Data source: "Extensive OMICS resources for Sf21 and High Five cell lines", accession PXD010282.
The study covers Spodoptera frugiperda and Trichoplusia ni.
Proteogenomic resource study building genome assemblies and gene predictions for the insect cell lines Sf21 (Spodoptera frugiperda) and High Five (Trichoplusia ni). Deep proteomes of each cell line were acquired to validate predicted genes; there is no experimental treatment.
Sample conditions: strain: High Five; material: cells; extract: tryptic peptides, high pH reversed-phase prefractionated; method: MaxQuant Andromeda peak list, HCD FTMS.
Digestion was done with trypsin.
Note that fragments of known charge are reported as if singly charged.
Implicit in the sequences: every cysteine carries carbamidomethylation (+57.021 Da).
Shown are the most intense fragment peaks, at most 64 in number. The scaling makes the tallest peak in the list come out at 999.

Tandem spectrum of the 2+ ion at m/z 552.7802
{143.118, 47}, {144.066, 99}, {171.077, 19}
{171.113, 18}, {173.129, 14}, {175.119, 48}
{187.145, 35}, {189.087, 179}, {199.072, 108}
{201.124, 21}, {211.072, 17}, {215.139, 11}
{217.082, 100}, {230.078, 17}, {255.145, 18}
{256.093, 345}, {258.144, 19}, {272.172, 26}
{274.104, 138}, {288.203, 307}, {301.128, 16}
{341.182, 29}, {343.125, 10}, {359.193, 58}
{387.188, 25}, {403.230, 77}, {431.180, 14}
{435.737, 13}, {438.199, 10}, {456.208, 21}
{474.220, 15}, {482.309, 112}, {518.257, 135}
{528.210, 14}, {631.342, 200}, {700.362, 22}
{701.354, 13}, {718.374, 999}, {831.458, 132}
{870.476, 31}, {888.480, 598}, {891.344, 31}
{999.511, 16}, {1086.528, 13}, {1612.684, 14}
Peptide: DTGLSLDDLR, firm
PTMs: none; Theoretical neutral mass: 1103.5459 Da; Precursor mass error: -0.0 ppm; Matched intensity: 88%; Bonds covered: 8 of 9; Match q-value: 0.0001; Observed mass: 1103.546 Da; Order taken from the database: D1-T2
Assigned peaks: internal-GL-CO 143.12; internal-GL 171.11; internal-LS-CO 173.13; y1 175.12; a2 189.09; b2-H2O 199.07; internal-LS 201.12; b2 217.08; b3-H2O 256.09; internal-GLS 258.14; b3 274.10; y2 288.20; a4 359.19; b4 387.19; y3 403.23; internal-SLDD 431.18; y8-H2O++ 435.74; b5-H2O 456.21; b5 474.22; y4 518.26; y5 631.34; y6-H2O 700.36; y6-NH3 701.35; y6 718.37; y7 831.46; y8-H2O 870.48; y8 888.48